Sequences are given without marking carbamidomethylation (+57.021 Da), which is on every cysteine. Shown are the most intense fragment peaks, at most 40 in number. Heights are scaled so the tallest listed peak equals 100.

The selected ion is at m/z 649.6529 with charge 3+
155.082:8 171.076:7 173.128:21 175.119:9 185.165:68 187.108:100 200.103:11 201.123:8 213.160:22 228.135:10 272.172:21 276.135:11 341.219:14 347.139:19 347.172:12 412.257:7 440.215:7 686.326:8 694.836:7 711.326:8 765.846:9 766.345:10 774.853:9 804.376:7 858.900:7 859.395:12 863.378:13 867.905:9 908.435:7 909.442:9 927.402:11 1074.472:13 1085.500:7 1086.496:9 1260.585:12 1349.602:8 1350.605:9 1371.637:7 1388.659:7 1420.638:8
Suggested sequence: LVQAFQFTDKHGEVCPA
Estimated confidence: good, 90%
PTMs: only the fixed ones; Chemical formula: C87H131N23O26S; Theoretical neutral mass: 1945.9356 Da; Precursor error: +0.6 ppm; Explained intensity: 59%; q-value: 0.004; Neutral mass: 1945.937 Da
Labelled peaks: a2 (185.165), y2 (187.108), int QA (200.103), b2 (213.160), int VQ (228.135), int FQ (276.135), b3 (341.219), y3 (347.139), int QAF (347.172), b4 (412.257), y8-H2O 2+ (440.215), y15-H2O 2+ (858.900), y15-NH3 2+ (859.395), y15 2+ (867.905), y16-H2O 2+ (908.435), y11 (1260.585)

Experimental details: The sample under study is from Homo sapiens. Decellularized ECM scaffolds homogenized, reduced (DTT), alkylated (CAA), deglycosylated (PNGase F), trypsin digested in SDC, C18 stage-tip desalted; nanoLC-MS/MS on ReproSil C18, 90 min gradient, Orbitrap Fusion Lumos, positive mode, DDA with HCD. Digested with trypsin. The measurements used Orbitrap Fusion Lumos as the mass spectrometer and HCD for fragmentation.